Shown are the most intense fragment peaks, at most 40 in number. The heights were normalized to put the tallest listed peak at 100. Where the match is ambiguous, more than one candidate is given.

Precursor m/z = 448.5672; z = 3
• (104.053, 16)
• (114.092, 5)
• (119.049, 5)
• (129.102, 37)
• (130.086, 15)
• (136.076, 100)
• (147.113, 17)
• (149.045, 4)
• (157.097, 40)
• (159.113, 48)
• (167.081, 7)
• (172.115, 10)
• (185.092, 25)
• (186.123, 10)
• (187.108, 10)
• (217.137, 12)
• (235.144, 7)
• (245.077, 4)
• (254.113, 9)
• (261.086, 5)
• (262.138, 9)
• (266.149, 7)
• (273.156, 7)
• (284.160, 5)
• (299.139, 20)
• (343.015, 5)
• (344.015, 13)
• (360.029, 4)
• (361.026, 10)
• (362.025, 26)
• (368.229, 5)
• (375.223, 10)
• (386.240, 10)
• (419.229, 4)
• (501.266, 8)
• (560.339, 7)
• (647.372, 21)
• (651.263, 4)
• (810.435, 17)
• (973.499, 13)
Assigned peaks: 129.102 (y(1)-H2O); 130.086 (y(1)-NH3); 136.076 (imm(Y)); 147.113 (y(1)); 157.097 (a(2)); 159.113 (internal SV-CO); 167.081 (b(2)-H2O); 185.092 (b(2)); 186.123 (internal GK); 187.108 (internal SV); 254.113 (b(3)-H2O); 262.138 (y(2)); 266.149 (internal PSV-H2O); 273.156 (internal SGK); 284.160 (internal PSV); 375.223 (y(3)); 386.240 (internal SGKL); 560.339 (y(5)); 647.372 (y(6)); 810.435 (y(7)); 973.499 (y(8))
Leading candidate: SPSVYYSGKLDK [0.99]
Mods: none; Calculated monoisotopic mass: 1342.6769 Da; Error: +2.1 ppm; Neutral mass: 1342.680 Da; Stretches of unproven order: S1-P2, S3-V4, G8-K9

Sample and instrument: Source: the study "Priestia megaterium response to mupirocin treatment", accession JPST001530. Sample origin: Priestia megaterium NBRC 15308 = ATCC 14581. The digest was prepared with trypsin. Recorded on Q Exactive.